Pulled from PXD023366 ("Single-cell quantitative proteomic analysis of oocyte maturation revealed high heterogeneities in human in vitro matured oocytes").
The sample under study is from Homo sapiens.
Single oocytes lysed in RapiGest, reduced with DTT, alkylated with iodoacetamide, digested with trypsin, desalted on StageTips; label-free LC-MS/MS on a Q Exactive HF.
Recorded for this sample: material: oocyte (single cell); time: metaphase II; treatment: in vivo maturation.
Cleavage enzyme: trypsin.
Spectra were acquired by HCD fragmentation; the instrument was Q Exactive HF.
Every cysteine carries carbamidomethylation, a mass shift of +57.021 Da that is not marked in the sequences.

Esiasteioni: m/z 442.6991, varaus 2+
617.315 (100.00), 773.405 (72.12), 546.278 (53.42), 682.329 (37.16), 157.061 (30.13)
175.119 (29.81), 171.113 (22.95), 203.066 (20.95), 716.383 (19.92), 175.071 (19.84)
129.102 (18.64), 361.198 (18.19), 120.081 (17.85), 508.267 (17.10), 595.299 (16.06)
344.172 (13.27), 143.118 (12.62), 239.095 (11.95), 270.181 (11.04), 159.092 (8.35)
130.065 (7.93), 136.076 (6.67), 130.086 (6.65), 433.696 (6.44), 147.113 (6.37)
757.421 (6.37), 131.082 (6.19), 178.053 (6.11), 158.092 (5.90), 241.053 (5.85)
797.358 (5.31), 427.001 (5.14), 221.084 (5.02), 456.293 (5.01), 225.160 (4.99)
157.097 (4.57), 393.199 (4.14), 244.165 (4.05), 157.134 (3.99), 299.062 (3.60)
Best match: SDSSFWR
Match probability: 0.99
Molecular formula: C39H53N11O13 | Precursor mass error: +1.4 ppm | Bonds covered: 6 of 6 | From protein: T-cell leukemia/lymphoma protein 1A (TCL1A, P56279) | Species: Homo sapiens | Observed mass: 883.384 Da | Residues whose order the peaks leave open: none
Peak identities:
* 175.119 = y1
* 361.198 = y2
* 508.267 = y3
* 595.299 = y4
* 682.329 = y5
* 797.358 = y6
* 203.066 = b2
* 158.092 = y1-NH3
* 344.172 = y2-NH3
* 175.071 = a2
* 433.696 = p-H2O++
* 120.081 = immonium F
* 159.092 = immonium W